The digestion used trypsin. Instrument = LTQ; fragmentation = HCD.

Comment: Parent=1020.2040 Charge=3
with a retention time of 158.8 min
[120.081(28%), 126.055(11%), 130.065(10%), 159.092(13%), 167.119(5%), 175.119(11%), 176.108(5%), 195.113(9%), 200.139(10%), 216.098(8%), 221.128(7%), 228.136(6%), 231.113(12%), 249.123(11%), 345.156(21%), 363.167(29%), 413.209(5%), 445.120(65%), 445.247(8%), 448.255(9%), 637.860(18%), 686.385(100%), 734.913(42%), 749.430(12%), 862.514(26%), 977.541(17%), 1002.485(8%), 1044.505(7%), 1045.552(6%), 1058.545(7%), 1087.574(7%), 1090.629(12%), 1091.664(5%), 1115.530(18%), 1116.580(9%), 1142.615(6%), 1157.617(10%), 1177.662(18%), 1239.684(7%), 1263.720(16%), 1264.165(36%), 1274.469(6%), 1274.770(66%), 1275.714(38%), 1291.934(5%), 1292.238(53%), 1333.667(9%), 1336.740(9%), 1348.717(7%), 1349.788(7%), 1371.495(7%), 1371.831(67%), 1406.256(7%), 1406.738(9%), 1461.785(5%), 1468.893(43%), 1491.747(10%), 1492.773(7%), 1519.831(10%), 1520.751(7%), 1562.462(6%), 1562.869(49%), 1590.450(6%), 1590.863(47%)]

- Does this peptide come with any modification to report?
  Nope.

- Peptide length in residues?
  It has 27 residues.

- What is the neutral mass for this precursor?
  Mass (neutral) 3057.590 Da, computed as (m/z − 1.00728) × 3.

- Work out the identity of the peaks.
  m/z 175.119: y1 +R
m/z 749.430: y6
m/z 862.514: y7 +L
m/z 977.541: y8 +D
m/z 1090.629: y9 +I
m/z 1177.662: y10 +S
m/z 637.860: y11++ +P
m/z 686.385: y12++ +P
m/z 734.913: y13++ +P
m/z 1157.617: y20++
m/z 1348.717: y24++
m/z 249.123: b2 +FT
m/z 363.167: b3 +N
m/z 1333.667: b12
m/z 231.113: b2-H2O
m/z 345.156: b3-H2O
m/z 1115.530: b10-H2O
m/z 221.128: a2
m/z 120.081: imm(F)
m/z 159.092: imm(W)

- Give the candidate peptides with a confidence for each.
  #1 FTNIGPDTMRVTWAPPPSIDLTNFLVR: confident

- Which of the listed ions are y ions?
  y1, y6, y7, y8, y9, y10, y11, y12, y13, y20 and y24.

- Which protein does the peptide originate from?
  Fibronectin (FN1, P02751), residues 1366 to 1392.

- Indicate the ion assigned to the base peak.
  m/z 686.385 represents y12++, namely the last 12 residues (PPSIDLTNFLVR), charge 2+.